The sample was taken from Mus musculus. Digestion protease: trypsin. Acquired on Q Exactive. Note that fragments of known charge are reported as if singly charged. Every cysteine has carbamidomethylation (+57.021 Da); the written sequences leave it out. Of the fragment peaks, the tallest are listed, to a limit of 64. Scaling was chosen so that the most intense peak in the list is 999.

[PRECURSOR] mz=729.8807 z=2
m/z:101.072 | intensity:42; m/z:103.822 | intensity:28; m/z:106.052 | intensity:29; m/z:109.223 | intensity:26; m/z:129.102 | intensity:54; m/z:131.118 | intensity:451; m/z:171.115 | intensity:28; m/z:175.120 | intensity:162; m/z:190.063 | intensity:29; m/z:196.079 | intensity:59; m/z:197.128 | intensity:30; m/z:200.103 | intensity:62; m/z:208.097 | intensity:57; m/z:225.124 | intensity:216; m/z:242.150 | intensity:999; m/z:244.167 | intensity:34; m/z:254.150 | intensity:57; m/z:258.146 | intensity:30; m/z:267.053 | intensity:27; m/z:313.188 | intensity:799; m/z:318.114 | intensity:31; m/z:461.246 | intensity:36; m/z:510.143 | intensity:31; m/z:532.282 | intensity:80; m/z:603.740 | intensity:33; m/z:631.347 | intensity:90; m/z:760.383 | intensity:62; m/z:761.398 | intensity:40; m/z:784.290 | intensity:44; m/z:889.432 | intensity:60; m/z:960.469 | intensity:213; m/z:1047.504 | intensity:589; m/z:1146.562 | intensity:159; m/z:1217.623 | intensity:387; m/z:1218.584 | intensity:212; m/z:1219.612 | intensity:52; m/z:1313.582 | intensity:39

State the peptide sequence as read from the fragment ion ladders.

Precursor: m/z 729.8807; charge: 2+; neutral mass: 1457.747 Da.

y ions: C-terminus first, starting mass water plus a proton (19.018):
y1 175.120: +156.102 = R
y(n) 461.246: +286.126 = an open gap
y(n) 532.282: +71.036 = A
y(n) 631.347: +99.065 = V
y(n) 760.383: +129.036 = E
y(n) 889.432: +129.049 = E
y(n) 960.469: +71.037 = A
y(n) 1047.504: +87.035 = S
y(n) 1146.562: +99.058 = V
From the last y ion to the whole peptide (MH+): 312.19 = perhaps R + R

From a start of one proton (1.007), the b ions read from the N-terminal end:
b2 242.150: +241.143 = perhaps L/I + Q (order unknown)
b3 313.188: +71.038 = A

These singly charged ions give only part of the sequence: (241.143 Da)AVSAEEVA(286.126 Da)R.

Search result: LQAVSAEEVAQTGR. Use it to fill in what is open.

Gap 241.143 -> LQ (241.143)
Gap 286.126 -> QTG (286.128)
Its calculated mass is 1457.747 Da, and the precursor gives 1457.747.

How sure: almost certain
Assigned peaks: {"imm. Q": 101.072, "y1": 175.120, "int. QA": 200.103, "b2-NH3": 225.124, "b2": 242.150, "int. AVS": 258.146, "b3": 313.188, "y4": 461.246, "y5": 532.282, "y6": 631.347, "y7": 760.383, "y8": 889.432, "y9": 960.469, "y10": 1047.504, "y11": 1146.562, "y12": 1217.623}